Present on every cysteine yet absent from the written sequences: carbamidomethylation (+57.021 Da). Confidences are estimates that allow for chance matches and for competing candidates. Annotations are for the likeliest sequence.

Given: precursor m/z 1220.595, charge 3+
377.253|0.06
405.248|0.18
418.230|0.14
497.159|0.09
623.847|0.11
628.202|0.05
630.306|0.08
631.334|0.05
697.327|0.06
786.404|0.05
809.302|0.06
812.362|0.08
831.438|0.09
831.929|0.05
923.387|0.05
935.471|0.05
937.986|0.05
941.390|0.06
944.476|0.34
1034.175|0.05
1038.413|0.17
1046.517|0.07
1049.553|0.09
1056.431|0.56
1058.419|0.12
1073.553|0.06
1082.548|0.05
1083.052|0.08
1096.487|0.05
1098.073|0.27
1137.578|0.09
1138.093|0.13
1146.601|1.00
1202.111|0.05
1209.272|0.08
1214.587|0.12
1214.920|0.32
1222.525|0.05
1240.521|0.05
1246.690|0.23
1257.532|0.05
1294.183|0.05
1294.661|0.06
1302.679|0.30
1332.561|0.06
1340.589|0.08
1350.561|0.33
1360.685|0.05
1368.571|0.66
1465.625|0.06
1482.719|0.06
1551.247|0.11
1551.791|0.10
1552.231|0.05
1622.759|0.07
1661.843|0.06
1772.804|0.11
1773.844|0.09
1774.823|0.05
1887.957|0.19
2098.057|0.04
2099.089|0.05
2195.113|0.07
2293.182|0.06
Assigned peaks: 418.230 y4, 630.306 y6 +PD, 786.404 y7 +R, 1246.690 y11, 623.847 y11^2, 1661.843 y15, 831.438 y15^2, 1887.957 y17 +PE, 944.476 y17^2, 2098.057 y19 +PL, 1049.553 y19^2, 2195.113 y20 +P, 1098.073 y20^2, 1146.601 y21^2 +P, 1302.679 y24^2 +PSQ, 697.327 b6, 812.362 b7 +D, 941.390 b8 +E, 1056.431 b9 +D, 1240.521 b11 +PS, 1368.571 b12 +Q, 1465.625 b13 +P, 1772.804 b16 +PPL, 1773.844 y16-NH3, 935.471 y17-H2O^2, 1137.578 y21-H2O^2, 1138.093 y21-NH3^2, 1202.111 y22-NH3^2, 1294.183 y24-NH3^2, 923.387 b8-H2O, 1038.413 b9-H2O, 1222.525 b11-H2O, 1350.561 b12-H2O, 1214.587 prec-H2O^3, 1214.920 prec-NH3^3, 405.248 internal-PPPL, 497.159 internal-HDED
Peptide: EVSLMHDEDPSQPPPLPEGTQEPHLLRPDAAEK [0.90]
Modifications: none | Matched intensity: 79% | Protein: PHD and RING finger domain-containing protein 1 (PHRF1, Q9P1Y6) | Residues whose order the peaks leave open: E1-H6, P10-S11, P15-L16, P17-E18, G19-E22, P23-L26, P28-D29, A30-K33

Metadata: Organism(s): Homo sapiens. The sample: strain: LoVo. Peptides were generated by digestion with trypsin. The technique used to fragment the peptides was HCD.